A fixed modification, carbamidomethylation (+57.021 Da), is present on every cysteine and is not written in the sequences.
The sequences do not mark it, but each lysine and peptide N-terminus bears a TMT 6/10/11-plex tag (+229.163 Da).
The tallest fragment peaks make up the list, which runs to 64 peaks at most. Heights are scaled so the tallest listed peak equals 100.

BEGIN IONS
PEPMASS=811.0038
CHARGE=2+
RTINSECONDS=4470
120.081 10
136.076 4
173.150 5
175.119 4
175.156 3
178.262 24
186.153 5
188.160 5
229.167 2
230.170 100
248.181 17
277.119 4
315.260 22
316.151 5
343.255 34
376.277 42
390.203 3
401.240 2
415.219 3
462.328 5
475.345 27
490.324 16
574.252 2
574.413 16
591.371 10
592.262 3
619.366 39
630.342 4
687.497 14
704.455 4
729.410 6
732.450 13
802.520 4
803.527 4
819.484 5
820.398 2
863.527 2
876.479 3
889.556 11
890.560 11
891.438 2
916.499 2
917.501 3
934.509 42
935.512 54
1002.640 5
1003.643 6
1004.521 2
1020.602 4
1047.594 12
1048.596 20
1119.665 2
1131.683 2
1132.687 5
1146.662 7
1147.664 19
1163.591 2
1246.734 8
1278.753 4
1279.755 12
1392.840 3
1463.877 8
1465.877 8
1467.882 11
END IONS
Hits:
  LFEISDIVVK	0.99
Modifications: only the fixed ones | Formula: C71[13C]8H131N13[15N]2O20 | Explained intensity: 65% | Backbone bonds with an ion: 9 of 9 | Protein match: Phenylalanine--tRNA ligase beta subunit (Farsb, A0A9J7F7M2)
Annotation:
230.170: whole tag
934.509: b6
376.277: y1
619.366: b3
343.255: b1
475.345: y2
315.260: a1
574.413: y3
490.324: b2
687.497: y4
732.450: b4
1047.594: b7
890.560: y6 M+1
889.556: y6
591.371: a3
120.081: imm(F)
1146.662: b8
1003.643: y7 M+1
462.328: a2
316.151: internal-ISD
1002.640: y7
819.484: b5
277.119: internal-FE
1278.753: y9
704.455: a4
802.520: y5
415.219: internal-SDIV
390.203: internal-FEI
1131.683: y8
916.499: b6-H2O

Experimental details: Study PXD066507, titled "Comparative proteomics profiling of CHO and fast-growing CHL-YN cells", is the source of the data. The origin of the sample is Cricetulus griseus. Conditions of this sample: tmt channels: CHO-K1-IgG cells, CHL-YN-IgG cells, lung tissue (triplicates); fraction: 24. Digestion protease: trypsin. Acquired on Orbitrap Fusion Lumos with HCD.